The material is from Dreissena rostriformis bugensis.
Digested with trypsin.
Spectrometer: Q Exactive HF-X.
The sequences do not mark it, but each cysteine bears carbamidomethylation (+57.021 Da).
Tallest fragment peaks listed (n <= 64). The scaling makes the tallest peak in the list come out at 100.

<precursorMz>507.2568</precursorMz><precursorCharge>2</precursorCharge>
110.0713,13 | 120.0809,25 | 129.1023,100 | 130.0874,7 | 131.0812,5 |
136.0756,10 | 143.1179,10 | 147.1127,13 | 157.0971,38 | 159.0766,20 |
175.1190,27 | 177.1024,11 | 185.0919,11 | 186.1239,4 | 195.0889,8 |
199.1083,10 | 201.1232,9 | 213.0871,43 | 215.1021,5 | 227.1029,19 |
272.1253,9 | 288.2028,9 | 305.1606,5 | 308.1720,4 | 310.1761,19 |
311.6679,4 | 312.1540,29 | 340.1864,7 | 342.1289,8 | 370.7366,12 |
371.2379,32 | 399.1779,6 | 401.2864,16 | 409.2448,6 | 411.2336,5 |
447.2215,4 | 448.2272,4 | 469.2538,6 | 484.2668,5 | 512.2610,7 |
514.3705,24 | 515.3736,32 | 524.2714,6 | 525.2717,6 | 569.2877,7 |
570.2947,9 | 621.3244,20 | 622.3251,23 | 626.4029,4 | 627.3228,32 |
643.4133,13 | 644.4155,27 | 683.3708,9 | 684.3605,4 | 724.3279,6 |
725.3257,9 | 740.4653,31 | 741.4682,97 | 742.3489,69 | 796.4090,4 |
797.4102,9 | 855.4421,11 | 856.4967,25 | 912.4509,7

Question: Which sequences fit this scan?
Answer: TGLN(+0.98)GTFFR - 99%

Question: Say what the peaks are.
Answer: 120.0809: F immonium, 131.0812: a2, 159.0766: b2, 175.1190: y1, 305.1606: y2-NH3, 448.2272: y8-NH3^2, 469.2538: y3, 570.2947: y4, 627.3228: y5, 724.3279: y6-H2O, 725.3257: y6-NH3, 742.3489: y6, 855.4421: y7, 912.4509: y8

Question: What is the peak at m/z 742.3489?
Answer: m/z 742.3489 is y6: the last 6 residues (NGTFFR), charge 1+.